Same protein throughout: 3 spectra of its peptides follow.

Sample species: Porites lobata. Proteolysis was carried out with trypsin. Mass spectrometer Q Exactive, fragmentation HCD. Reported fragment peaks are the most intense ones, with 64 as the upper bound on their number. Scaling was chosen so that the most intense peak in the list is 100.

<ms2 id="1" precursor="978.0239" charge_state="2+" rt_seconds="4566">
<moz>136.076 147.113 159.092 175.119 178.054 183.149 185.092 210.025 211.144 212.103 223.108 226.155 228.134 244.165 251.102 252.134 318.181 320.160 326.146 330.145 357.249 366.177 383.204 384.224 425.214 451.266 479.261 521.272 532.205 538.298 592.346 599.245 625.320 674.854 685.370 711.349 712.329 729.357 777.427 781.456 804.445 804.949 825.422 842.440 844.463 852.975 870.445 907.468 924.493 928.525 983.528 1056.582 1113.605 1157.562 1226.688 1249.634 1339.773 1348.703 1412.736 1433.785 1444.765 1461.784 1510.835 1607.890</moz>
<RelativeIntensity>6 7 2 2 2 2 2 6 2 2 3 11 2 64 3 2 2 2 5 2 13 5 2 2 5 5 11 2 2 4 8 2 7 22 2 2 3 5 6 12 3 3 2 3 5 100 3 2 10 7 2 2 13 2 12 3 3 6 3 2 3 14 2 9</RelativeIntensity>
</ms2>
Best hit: YSPPGNILGQFPNNVLPK [high, 99%]
Matched peaks:
136.076  immonium Y
147.113  y1+
183.149  int. LP-CO
185.092  int. SP
211.144  int. LP
212.103  int. PN
223.108  a2+
226.155  y2-H2O+
228.134  int. NI
244.165  y2+
251.102  b2+
252.134  int. PPG
320.160  a3+
326.146  int. PNN
330.145  b3-H2O+
357.249  y3+
366.177  int. PPGN
425.214  int. PNNV
479.261  int. PPGNI
538.298  int. PNNVL
592.346  int. PPGNIL
599.245  b6-NH3+
711.349  b7-H2O+
712.329  b7-NH3+
729.357  b7+
781.456  y7+
804.445  y15++
804.949  y15++ isotope
825.422  b8-NH3+
842.440  b8+
844.463  y16-NH3++
852.975  y16++
928.525  y8+
1056.582  y9+
1113.605  y10+
1157.562  b11-NH3+
1226.688  y11+
1339.773  y12+
1510.835  y14+
1607.890  y15+

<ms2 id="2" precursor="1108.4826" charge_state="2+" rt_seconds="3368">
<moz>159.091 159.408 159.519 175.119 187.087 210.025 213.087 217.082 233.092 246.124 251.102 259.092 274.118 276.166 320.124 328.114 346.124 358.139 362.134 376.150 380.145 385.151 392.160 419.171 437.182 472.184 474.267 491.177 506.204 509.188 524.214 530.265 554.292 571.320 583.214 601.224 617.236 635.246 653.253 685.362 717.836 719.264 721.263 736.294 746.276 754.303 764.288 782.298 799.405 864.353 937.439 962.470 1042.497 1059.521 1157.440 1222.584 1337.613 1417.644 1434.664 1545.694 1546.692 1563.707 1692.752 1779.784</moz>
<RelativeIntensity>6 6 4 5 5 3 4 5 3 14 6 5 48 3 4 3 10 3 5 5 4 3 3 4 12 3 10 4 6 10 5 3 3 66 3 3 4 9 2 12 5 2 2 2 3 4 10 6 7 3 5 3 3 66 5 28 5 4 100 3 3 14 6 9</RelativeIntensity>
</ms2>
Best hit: SWYSEEPDYPYNNPPTTR [high, 99%]
Matched peaks:
159.091  immonium W
175.119  y1+
213.087  int. PD
217.082  int. SE
233.092  int. YS-H2O
246.124  a2+
251.102  int. YS
259.092  int. EE
274.118  b2+
276.166  y2+
328.114  int. SEE-H2O
346.124  int. SEE
362.134  int. YSE-H2O
376.150  int. PDY
380.145  int. YSE
419.171  b3-H2O+
437.182  b3+
474.267  y4+
506.204  b4-H2O+
509.188  int. YSEE
524.214  b4+
530.265  y9++
554.292  y5-NH3+
571.320  y5+
635.246  b5-H2O+
653.253  b5+
685.362  y6+
717.836  y12++
754.303  a6+
764.288  b6-H2O+
782.298  b6+
799.405  y7+
962.470  y8+
1042.497  y9-NH3+
1059.521  y9+
1157.440  b9+
1222.584  y10+
1337.613  y11+
1417.644  y12-NH3+
1434.664  y12+
1545.694  y13-H2O+
1546.692  y13-NH3+
1563.707  y13+
1692.752  y14+
1779.784  y15+

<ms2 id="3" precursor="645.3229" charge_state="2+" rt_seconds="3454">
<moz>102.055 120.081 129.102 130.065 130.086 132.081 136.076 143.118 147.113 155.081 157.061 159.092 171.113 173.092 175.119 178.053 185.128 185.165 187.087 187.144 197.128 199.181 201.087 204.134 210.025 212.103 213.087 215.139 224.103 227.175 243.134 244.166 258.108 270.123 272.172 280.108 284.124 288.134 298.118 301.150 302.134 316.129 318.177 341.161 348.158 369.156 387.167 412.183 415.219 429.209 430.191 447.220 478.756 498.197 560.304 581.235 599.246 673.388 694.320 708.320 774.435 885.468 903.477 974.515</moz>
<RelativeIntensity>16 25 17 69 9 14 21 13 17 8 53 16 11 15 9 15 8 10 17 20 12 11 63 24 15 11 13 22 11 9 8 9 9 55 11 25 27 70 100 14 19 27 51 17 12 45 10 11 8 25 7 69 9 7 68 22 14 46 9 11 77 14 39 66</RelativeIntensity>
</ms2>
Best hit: EWAETLIENGK [high, 99%]
Matched peaks:
102.055  a1+
129.102  y1-H2O+
130.086  y1-NH3+
147.113  y1+
159.092  immonium W
173.092  int. AE-CO
187.144  int. TL-CO
197.128  int. TL-H2O
199.181  int. LI-CO
201.087  int. AE
204.134  y2+
215.139  int. TL
227.175  int. LI
243.134  int. IE
284.124  int. AET-H2O
288.134  a2+
298.118  b2-H2O+
301.150  y3-NH3+
302.134  int. AET
316.129  b2+
318.177  y3+
369.156  b3-H2O+
387.167  b3+
415.219  int. AETL
429.209  y4-H2O+
430.191  y4-NH3+
447.220  y4+
478.756  y9-H2O++
498.197  b4-H2O+
560.304  y5+
599.246  b5-H2O+
673.388  y6+
774.435  y7+
885.468  y8-H2O+
903.477  y8+
974.515  y9+

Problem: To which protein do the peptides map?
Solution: ShKT domain-containing protein (PLOB_00027736, A0ABN8NTI9).

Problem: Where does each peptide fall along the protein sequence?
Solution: EWAETLIENGK (138-148), SWYSEEPDYPYNNPPTTR (177-194), YSPPGNILGQFPNNVLPK (239-256).

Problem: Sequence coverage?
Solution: Of the 257 residues in the protein, the peptides cover 47, or 18%.